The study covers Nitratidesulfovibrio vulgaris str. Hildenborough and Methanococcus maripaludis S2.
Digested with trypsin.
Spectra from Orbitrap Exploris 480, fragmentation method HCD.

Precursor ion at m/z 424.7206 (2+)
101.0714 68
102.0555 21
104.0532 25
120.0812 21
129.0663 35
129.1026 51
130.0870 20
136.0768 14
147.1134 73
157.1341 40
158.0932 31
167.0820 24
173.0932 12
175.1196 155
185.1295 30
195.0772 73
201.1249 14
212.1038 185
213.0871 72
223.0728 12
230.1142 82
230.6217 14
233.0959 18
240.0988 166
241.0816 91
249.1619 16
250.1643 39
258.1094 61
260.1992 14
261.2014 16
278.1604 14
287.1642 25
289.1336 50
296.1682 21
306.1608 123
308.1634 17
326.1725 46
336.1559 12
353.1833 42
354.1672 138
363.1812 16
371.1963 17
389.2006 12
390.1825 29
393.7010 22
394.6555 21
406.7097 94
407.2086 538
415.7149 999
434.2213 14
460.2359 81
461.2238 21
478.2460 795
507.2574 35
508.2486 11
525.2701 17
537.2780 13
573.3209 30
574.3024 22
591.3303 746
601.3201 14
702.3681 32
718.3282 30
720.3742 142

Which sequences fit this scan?
QELATMR
Confidence: very high

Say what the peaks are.
415.71	precursor-18(2+)
478.25	y4
591.33	y5
407.21	y3
240.10	b2-18
175.12	y1
720.37	y6
354.17	b3-17
306.16	y2
241.08	b2-17
230.11	a2
460.24	y4-18
101.07	a1
258.11	b2
289.13	y2-17
353.18	b3-18
157.13	int(LA-28)
702.37	y6-18
158.09	y1-17
185.13	int(LA)
573.32	y5-18
390.18	y3-17
287.16	y5-18(2+)
104.05	M immonium
574.30	y5-17
461.22	y4-17
296.17	y5(2+)
102.06	E immonium
233.10	int(TM)
525.27	b5-18
371.20	b3
230.62	y4-18(2+)
173.09	int(AT)
389.20	y3-18

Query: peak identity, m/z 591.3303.
m/z 591.3303, ion y5, the last 5 residues (LATMR), charge 1+.

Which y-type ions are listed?
y1, y2, y3, y4, y5 and y6.